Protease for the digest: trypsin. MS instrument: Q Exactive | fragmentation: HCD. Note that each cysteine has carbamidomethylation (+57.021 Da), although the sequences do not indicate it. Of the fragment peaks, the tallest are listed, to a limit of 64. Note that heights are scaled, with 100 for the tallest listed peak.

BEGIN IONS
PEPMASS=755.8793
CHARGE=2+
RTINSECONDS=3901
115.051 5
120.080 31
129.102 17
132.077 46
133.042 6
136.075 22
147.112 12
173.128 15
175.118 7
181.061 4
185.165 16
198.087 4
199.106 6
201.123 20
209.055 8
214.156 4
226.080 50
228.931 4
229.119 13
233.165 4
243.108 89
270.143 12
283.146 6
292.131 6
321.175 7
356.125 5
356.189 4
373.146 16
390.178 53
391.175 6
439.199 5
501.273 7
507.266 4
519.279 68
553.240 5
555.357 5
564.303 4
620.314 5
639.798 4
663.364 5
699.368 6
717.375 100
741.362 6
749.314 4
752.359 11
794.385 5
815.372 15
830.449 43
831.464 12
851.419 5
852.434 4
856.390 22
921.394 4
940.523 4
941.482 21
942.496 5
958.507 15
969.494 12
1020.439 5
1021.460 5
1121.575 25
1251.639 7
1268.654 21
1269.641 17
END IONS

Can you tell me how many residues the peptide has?
The peptide is 13 residues long.

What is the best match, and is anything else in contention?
{"NQFYQLPTPTSSK": 0.99}

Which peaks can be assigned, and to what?
120.080	immonium F
129.102	y1-18
136.075	immonium Y
147.112	y1
199.106	int(PT)
226.080	b2-17
243.108	b2
292.131	int(YQ)
321.175	y3
373.146	b3-17
390.178	b3
439.199	int(QFY)
501.273	y5-18
519.279	y5
553.240	b4
620.314	y6
699.368	y7-18
717.375	y7
794.385	b6
830.449	y8
940.523	y9-18
941.482	y9-17
958.507	y9
1121.575	y10
1251.639	y11-17
1268.654	y11

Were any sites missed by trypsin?
There are none.

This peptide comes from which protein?
Pheromone alpha factor receptor (STE2, D6VTK4), residues 375 to 387.